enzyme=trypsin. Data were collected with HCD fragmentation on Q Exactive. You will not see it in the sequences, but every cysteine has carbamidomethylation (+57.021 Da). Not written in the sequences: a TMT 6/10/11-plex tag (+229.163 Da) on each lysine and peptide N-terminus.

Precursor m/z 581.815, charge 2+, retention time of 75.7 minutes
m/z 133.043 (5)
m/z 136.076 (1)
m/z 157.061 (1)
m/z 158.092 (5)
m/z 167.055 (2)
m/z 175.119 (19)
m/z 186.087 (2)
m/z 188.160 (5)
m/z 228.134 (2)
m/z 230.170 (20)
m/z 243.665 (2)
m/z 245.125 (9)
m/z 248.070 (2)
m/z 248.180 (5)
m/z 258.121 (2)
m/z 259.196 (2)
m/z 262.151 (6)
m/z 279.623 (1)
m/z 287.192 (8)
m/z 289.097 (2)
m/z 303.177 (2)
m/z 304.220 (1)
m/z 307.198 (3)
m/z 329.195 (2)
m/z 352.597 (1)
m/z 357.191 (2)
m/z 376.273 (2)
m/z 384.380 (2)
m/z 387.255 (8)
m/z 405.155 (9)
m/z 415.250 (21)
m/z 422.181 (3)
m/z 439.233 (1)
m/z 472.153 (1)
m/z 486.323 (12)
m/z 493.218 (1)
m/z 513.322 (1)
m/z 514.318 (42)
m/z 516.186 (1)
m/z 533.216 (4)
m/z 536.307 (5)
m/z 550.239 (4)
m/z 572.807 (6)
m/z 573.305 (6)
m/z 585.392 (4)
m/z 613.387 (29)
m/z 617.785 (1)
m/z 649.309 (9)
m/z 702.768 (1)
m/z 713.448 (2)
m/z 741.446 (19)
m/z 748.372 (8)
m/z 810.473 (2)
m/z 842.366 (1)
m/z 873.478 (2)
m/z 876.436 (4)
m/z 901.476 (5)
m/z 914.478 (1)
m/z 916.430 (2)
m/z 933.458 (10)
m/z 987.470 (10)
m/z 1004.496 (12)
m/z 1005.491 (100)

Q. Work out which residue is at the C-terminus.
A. Arginine (R)

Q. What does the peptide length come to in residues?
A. Residue count: 8.

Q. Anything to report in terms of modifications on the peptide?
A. The answer is no.

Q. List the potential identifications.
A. GQVVQCSR (prob. 99%)

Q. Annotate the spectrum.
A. 175.119 = y1 | 262.151 = y2 | 422.181 = y3 | 550.239 = y4 | 649.309 = y5 | 748.372 = y6 | 876.436 = y7 | 287.192 = b1 | 415.250 = b2 | 514.318 = b3 | 613.387 = b4 | 741.446 = b5 | 901.476 = b6 | 158.092 = y1-NH3 | 245.125 = y2-NH3 | 405.155 = y3-NH3 | 533.216 = y4-NH3 | 259.196 = a1 | 387.255 = a2 | 486.323 = a3 | 585.392 = a4 | 713.448 = a5 | 873.478 = a6 | 572.807 = prec-H2O 2+ | 573.305 = prec-NH3 2+ | 228.134 = QV internal | 248.070 = CS internal | 289.097 = QC internal | 133.043 = imm C(cam) | 230.170 = intact tag